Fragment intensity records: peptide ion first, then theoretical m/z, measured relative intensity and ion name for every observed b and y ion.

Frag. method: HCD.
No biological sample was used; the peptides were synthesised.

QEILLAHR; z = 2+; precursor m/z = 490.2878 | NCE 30
[175.119, 0.365] = y1
[248.653, 0.041] = y4(2+)
[258.108, 0.297] = b2
[305.195, 0.108] = y5(2+)
[312.178, 0.162] = y2
[361.737, 0.054] = y6(2+)
[371.193, 0.135] = b3
[383.215, 0.811] = y3
[426.259, 0.014] = y7(2+)
[484.277, 0.041] = b4
[496.299, 1.000] = y4
[609.383, 0.784] = y5
[722.467, 0.716] = y6
[851.510, 0.122] = y7

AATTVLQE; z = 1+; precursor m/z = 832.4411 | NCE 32
[143.081, 0.139] = b2
[244.129, 0.417] = b3
[276.119, 0.639] = y2
[345.177, 0.528] = b4
[389.203, 0.500] = y3
[444.245, 1.000] = b5
[488.271, 0.111] = y4
[557.329, 0.361] = b6

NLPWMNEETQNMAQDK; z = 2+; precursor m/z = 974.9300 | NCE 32
[147.113, 0.140] = y1
[228.134, 0.180] = b2
[262.140, 0.300] = y2
[325.187, 0.250] = b3
[390.198, 0.200] = y3
[461.235, 0.390] = y4
[511.266, 0.080] = b4
[592.276, 0.200] = y5
[642.307, 0.050] = b5
[706.319, 0.320] = y6
[812.840, 0.080] = y13(2+)
[834.377, 0.180] = y7
[861.367, 1.000] = y14(2+)
[917.909, 0.040] = y15(2+)
[935.425, 0.410] = y8
[1064.468, 0.380] = y9
[1193.510, 0.250] = y10
[1307.553, 0.650] = y11
[1438.594, 0.700] = y12
[1624.673, 0.140] = y13
[1721.726, 0.260] = y14

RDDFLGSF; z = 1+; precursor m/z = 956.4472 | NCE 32
[272.135, 0.200] = b2
[387.162, 1.000] = b3
[534.231, 0.080] = b4
[647.315, 0.050] = b5
[704.336, 0.060] = b6
[791.368, 0.160] = b7

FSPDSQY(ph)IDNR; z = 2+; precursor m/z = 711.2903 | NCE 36
[175.119, 0.250] = y1
[235.108, 0.130] = b2
[289.162, 1.000] = y2
[404.189, 0.220] = y3
[517.273, 0.190] = y4
[594.240, 0.330] = y9(2+)
[637.756, 0.030] = y10(2+)
[760.303, 0.370] = y5
[888.361, 0.100] = y6
[975.393, 0.630] = y7
[1090.420, 0.410] = y8
[1187.473, 0.170] = y9

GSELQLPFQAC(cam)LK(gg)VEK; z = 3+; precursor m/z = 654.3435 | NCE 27
[145.061, 0.050] = b2
[147.113, 0.080] = y1
[274.103, 0.180] = b3
[276.155, 0.040] = y2
[375.224, 0.050] = y3
[387.187, 0.110] = b4
[445.742, 0.030] = y6(2+)
[515.246, 0.040] = b5
[617.362, 0.060] = y4
[618.824, 0.030] = y9(2+)
[628.330, 0.070] = b6
[667.350, 1.000] = y10(2+)
[723.892, 0.570] = y11(2+)
[730.446, 0.050] = y5
[787.922, 0.090] = y12(2+)
[844.464, 0.130] = y13(2+)
[890.476, 0.160] = y6
[961.514, 0.220] = y7
[1089.572, 0.100] = y8
[1236.641, 0.040] = y9
[1333.693, 0.170] = y10

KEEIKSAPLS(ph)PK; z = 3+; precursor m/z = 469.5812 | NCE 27
[147.113, 0.188] = y1
[244.166, 0.859] = y2
[258.145, 0.082] = b2
[311.154, 0.753] = y5(2+)
[346.673, 0.071] = y6(2+)
[358.203, 0.106] = b6(2+)
[387.187, 0.141] = b3
[393.721, 0.282] = b7(2+)
[411.164, 0.059] = y3
[500.271, 0.353] = b4
[510.778, 0.153] = y9(2+)
[524.248, 0.071] = y4
[575.299, 0.094] = y10(2+)
[621.301, 1.000] = y5
[628.366, 0.329] = b5
[630.815, 0.059] = b11(2+)
[639.821, 0.235] = y11(2+)
[692.338, 0.200] = y6
[779.370, 0.400] = y7
[786.436, 0.129] = b7